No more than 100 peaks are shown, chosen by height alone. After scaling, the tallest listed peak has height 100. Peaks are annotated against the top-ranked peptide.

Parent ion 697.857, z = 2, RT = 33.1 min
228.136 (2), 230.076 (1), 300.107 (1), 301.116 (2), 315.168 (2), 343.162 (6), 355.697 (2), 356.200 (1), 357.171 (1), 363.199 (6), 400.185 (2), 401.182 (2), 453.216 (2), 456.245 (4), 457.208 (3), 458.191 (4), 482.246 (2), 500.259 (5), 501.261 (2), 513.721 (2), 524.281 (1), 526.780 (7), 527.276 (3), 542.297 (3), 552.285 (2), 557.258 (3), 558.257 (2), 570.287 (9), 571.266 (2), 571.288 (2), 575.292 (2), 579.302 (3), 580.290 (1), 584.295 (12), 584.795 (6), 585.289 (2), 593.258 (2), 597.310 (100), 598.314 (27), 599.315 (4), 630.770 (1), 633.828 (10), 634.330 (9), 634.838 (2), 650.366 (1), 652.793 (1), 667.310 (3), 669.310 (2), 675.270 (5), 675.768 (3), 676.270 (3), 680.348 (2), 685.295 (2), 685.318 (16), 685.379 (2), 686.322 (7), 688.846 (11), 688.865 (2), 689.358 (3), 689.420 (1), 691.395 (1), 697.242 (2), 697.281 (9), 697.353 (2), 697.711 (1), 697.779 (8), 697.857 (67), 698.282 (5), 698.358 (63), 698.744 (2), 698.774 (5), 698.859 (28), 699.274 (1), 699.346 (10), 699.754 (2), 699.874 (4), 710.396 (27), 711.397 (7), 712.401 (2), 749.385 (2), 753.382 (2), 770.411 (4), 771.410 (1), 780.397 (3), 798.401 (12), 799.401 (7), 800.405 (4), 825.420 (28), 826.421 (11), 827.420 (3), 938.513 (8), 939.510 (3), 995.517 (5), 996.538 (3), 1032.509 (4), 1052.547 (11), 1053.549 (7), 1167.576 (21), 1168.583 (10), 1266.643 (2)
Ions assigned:
b3	228.136
internal-DGG	230.076
a4	315.168
b4	343.162
y3	363.199
b5	400.185
b6	457.208
y4-H2O	482.246
y4	500.259
y4 iso1	501.261
y10++	526.780
a7	542.297
b7-H2O	552.285
b7	570.287
b7 iso1	571.288
y11-H2O++	575.292
y5-H2O	579.302
y5-NH3	580.290
y11++	584.295
y11++ iso1	584.795
y5	597.310
y5 iso1	598.314
y5 iso2	599.315
y12++	633.828
y12++ iso1	634.330
b8-H2O	667.310
b8	685.318
b8 iso1	686.322
precursor-H2O++	688.846
precursor++	697.857
precursor++ iso1	698.358
precursor++ iso2	698.859
y6	710.396
y6 iso1	711.397
y6 iso2	712.401
a9	770.411
a9 iso1	771.410
b9-H2O	780.397
b9	798.401
b9 iso1	799.401
b9 iso2	800.405
y7	825.420
y7 iso1	826.421
y7 iso2	827.420
y8	938.513
y8 iso1	939.510
y9	995.517
b11	1032.509
y10	1052.547
y10 iso1	1053.549
y11	1167.576
y11 iso1	1168.583
y12	1266.643
Best candidate: GAVDGGLDIPHSTR
How sure: 99%
Modified residues: none | Chemical formula: C58H95N19O21 | Backbone bonds with an ion: 10 of 13 | Neutral mass: 1393.699 Da | Residues whose order the peaks leave open: G1-A2, S12-R14

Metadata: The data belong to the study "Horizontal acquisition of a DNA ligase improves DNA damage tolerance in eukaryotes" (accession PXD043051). The sample derives from Adineta vaga. Recorded for this sample: material: whole animal soluble protein extract. Proteolysis: trypsin. The instrument in this experiment was timsTOF Pro.